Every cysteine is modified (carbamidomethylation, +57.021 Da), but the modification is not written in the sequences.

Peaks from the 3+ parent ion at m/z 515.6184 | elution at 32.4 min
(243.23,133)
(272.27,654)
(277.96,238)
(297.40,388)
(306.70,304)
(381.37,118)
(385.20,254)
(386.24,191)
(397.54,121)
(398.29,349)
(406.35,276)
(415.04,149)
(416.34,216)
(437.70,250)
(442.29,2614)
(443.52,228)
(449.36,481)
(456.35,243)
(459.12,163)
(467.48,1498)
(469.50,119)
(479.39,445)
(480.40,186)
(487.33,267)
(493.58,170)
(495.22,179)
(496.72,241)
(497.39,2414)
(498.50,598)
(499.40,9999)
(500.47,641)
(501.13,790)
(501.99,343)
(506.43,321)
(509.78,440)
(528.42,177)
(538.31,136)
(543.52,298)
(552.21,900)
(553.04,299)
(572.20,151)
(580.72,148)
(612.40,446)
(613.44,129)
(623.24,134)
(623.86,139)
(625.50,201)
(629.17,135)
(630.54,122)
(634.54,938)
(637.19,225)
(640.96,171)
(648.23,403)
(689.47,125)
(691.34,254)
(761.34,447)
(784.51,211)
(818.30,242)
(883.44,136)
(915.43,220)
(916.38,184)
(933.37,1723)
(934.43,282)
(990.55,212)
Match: YNKLELGDIGGIPR [very high, 99%]
Molecular formula: C69H113N19O21
Mass error: -1.6 ppm
Bond coverage: 10 of 13
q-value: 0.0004
Precursor neutral mass: 1543.833 Da
Residues whose order the peaks leave open: L4-E5, G7-D8, P13-R14
Ion assignments:
272.27: y2
385.20: y3
406.35: b3
442.29: y4
449.36: y9++
467.48: b8++
499.40: y5
500.47: y5 M+1
552.21: b10++
612.40: y6
613.44: y6 M+1
634.54: y12++
648.23: b5
691.34: y13++
761.34: b6
784.51: y8
915.43: b8-H2O
933.37: b8
934.43: b8 M+1

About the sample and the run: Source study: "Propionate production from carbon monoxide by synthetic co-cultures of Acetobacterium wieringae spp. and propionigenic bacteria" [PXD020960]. The study covers Acetobacterium wieringae and Anaerotignum neopropionicum DSM 3847. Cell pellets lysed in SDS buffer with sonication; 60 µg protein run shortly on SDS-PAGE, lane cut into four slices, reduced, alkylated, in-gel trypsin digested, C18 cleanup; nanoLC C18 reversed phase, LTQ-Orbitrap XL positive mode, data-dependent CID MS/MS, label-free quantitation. Experimental condition: strain: Acetobacterium wieringae strain JM + Anaerotignum neopropionicum DSM 3847; material: cell pellet; treatment: carbon monoxide with 20 mM acetate; medium: basal medium with 1 mM formate, 0.1 g/L yeast extract, 20 mM acetate, CO/N2/CO2 (50:30:20) headspace; time: day 15; extract: SDS lysate, in-gel trypsin digest; fraction: gel slice 2. Digestion of the proteins employed trypsin. Fragmentation = CID. Expect fragment mass errors of up to 0.5 m/z.